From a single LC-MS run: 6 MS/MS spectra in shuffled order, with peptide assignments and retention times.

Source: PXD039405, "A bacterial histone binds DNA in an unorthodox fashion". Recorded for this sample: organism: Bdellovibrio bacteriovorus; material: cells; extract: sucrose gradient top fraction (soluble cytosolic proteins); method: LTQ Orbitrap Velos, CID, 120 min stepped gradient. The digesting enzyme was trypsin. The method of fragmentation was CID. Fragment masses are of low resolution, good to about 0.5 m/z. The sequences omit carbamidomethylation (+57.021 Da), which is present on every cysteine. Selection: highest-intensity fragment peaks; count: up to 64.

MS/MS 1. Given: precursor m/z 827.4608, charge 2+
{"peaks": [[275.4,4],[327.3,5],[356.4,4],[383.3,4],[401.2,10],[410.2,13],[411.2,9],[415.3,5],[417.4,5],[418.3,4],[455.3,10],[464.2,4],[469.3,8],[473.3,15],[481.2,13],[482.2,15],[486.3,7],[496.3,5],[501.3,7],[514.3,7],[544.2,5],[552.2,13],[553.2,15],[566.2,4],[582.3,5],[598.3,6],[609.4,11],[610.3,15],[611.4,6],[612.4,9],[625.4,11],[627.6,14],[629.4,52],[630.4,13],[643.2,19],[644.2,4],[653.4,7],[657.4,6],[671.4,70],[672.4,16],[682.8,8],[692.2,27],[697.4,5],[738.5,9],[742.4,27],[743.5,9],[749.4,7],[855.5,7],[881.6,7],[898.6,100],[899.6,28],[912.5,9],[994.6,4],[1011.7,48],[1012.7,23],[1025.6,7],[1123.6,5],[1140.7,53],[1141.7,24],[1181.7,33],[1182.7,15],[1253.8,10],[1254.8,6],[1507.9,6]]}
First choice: VGDEIEIVGIRPTQK [high]
Fragment annotation: 275.4 is y2, 383.3 is b4-H2O, 401.2 is b4, 455.3 is y4-H2O, 473.3 is y4, 486.3 is a5, 496.3 is b5-H2O, 514.3 is b5, 612.4 is y5-NH3, 625.4 is b6-H2O, 627.6 is y11++, 629.4 is y5, 630.4 is y5 isotope, 643.2 is b6, 644.2 is b6 isotope, 692.2 is y12++, 738.5 is b7-H2O, 742.4 is y6, 743.5 is y6 isotope, 749.4 is y13++, 855.5 is b8, 881.6 is y8-NH3, 898.6 is y8, 899.6 is y8 isotope, 912.5 is b9, 994.6 is y9-NH3, 1011.7 is y9, 1012.7 is y9 isotope, 1025.6 is b10, 1123.6 is y10-NH3, 1140.7 is y10, 1141.7 is y10 isotope, 1181.7 is b11, 1182.7 is b11 isotope, 1253.8 is y11, 1254.8 is y11 isotope, 1507.9 is b14
Eluted at 90.2 min

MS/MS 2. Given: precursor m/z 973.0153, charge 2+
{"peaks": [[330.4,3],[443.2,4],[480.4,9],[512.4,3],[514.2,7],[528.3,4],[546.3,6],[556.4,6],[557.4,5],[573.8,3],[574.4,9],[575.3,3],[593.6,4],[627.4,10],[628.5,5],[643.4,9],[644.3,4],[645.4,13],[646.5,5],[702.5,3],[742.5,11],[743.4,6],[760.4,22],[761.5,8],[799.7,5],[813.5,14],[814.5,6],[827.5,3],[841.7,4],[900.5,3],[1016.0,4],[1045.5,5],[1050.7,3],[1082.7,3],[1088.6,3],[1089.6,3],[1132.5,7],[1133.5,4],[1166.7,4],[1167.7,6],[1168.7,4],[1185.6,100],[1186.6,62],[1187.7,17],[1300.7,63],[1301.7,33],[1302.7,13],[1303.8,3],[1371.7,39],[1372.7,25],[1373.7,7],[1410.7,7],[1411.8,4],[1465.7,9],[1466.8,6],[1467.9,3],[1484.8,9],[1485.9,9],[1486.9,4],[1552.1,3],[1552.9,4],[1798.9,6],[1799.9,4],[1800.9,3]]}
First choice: VFTLLADPMGSGLYSFVK [high]
Fragment annotation: 443.2 is b4-H2O, 480.4 is y4, 546.3 is a5, 556.4 is b5-H2O, 574.4 is b5, 575.3 is b5 isotope, 627.4 is b6-H2O, 628.5 is b6-H2O isotope, 643.4 is y5, 644.3 is y5 isotope, 645.4 is b6, 646.5 is b6 isotope, 742.5 is b7-H2O, 743.4 is b7-H2O isotope, 760.4 is b7, 761.5 is b7 isotope, 799.7 is y15++, 813.5 is y7, 814.5 is y7 isotope, 900.5 is y8, 1045.5 is b10, 1088.6 is y10, 1132.5 is b11, 1133.5 is b11 isotope, 1167.7 is y11-H2O, 1168.7 is y11-H2O isotope, 1185.6 is y11, 1186.6 is y11 isotope, 1300.7 is y12, 1301.7 is y12 isotope, 1371.7 is y13, 1372.7 is y13 isotope, 1465.7 is b14, 1484.8 is y14, 1485.9 is y14 isotope, 1552.9 is b15, 1798.9 is b17, 1799.9 is b17 isotope
Eluted at 134.9 min

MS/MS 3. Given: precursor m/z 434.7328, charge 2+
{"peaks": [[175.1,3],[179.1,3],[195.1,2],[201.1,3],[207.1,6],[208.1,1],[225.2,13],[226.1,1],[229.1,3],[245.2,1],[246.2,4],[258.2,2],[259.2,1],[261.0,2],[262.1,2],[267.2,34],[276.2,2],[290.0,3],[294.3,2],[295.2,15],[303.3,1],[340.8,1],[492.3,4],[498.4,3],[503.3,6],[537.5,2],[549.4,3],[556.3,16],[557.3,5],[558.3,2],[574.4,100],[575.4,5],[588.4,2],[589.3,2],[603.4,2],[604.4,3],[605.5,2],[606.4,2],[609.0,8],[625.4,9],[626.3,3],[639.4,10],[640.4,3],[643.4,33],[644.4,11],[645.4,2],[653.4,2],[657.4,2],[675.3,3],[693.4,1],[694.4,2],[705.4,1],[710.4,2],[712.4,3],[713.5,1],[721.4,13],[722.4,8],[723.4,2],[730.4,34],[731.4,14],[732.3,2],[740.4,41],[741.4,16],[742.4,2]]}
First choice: FFANLEK [high]
Fragment annotation: 258.2 is y2-H2O, 267.2 is a2, 276.2 is y2, 295.2 is b2, 503.3 is y4, 556.3 is y5-H2O, 574.4 is y5, 721.4 is y6, 722.4 is b6, 723.4 is b6 isotope
Eluted at 77.0 min

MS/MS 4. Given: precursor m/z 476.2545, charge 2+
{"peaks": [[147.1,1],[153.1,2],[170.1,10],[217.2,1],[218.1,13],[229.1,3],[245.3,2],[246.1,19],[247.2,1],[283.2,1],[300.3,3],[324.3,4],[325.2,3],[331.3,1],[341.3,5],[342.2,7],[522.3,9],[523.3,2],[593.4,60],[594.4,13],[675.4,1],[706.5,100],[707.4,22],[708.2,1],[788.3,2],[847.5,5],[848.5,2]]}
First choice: NMLADFLK [high]
Fragment annotation: 147.1 is y1, 218.1 is a2, 229.1 is b2-NH3, 246.1 is b2, 341.3 is b3-H2O, 342.2 is b3-NH3, 522.3 is y4, 523.3 is y4 isotope, 593.4 is y5, 594.4 is y5 isotope, 706.5 is y6, 707.4 is y6 isotope
Eluted at 120.1 min

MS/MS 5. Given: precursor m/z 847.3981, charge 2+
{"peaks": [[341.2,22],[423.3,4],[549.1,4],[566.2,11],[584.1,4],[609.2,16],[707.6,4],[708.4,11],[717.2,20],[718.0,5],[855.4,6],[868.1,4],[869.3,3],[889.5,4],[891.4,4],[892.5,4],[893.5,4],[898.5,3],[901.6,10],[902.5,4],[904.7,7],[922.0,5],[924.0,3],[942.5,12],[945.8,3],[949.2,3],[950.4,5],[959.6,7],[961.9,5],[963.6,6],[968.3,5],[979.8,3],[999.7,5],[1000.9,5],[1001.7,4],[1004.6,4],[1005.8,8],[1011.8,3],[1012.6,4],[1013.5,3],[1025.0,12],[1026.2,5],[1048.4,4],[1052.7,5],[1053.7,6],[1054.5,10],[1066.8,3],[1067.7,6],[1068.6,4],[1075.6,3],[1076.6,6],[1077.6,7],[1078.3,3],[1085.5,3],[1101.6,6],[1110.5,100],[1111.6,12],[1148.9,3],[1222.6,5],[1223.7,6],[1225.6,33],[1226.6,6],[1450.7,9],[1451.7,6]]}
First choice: ENPQDPASFVWEFK [high]
Fragment annotation: 341.2 is b3, 423.3 is y3, 566.2 is b5-H2O, 584.1 is b5, 609.2 is y4, 708.4 is y5, 855.4 is y6, 942.5 is y7, 968.3 is b9-H2O, 1085.5 is b10, 1110.5 is y9, 1111.6 is y9 isotope, 1225.6 is y10, 1226.6 is y10 isotope, 1450.7 is y12, 1451.7 is y12 isotope
Eluted at 124.4 min

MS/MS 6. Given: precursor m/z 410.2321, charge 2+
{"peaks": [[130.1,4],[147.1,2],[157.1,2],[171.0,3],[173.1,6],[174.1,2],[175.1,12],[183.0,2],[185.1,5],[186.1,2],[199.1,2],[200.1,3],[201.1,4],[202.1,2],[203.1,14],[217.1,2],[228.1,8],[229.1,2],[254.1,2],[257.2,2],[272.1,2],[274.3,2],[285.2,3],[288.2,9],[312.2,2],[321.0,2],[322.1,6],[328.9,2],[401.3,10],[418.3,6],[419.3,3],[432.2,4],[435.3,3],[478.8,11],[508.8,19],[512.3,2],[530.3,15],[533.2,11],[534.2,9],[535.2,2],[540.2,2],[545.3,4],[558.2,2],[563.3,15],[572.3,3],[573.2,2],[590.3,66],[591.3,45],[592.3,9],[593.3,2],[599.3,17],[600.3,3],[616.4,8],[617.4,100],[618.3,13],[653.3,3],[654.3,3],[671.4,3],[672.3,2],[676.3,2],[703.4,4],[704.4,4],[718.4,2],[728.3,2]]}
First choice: TTSELLR [high]
Fragment annotation: 157.1 is y1-H2O, 175.1 is y1 or a2, 185.1 is b2-H2O, 203.1 is b2, 272.1 is b3-H2O, 288.2 is y2, 401.3 is y3, 512.3 is y4-H2O, 530.3 is y4, 599.3 is y5-H2O, 617.4 is y5, 618.3 is y5 isotope
Eluted at 46.0 min